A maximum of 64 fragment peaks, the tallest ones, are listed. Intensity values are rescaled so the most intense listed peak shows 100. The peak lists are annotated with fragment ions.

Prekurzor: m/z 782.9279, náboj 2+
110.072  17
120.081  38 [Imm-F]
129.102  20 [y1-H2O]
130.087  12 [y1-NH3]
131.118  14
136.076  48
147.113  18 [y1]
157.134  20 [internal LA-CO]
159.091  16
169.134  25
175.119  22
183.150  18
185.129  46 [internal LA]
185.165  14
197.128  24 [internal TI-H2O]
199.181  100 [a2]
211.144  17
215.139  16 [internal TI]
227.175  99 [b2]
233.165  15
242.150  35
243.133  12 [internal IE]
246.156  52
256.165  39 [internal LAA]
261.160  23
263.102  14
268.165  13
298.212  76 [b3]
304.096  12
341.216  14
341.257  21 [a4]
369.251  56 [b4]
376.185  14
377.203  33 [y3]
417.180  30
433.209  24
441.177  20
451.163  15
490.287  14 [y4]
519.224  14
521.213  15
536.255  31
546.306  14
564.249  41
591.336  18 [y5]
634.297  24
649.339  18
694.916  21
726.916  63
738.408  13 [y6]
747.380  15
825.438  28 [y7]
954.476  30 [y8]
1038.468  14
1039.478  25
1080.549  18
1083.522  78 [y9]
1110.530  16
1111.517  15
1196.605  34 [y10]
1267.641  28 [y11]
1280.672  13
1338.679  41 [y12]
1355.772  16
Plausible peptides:
1. LLAAIEESFTITEK - secure, 99%
Mods: none; Calculated mass: 1563.8396 Da; Precursor error: +1.1 ppm; Intensity explained: 52%; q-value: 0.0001; Taxon: Psylliodes chrysocephalus; Order not shown by the fragments: T12-E13

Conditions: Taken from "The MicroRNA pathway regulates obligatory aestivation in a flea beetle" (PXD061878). In terms of species, the sample is from Psylliodes chrysocephalus. Conditions of this sample: material: whole body, adult females (pool of 4). Digestion was done with trypsin. Acquired on Q Exactive with HCD.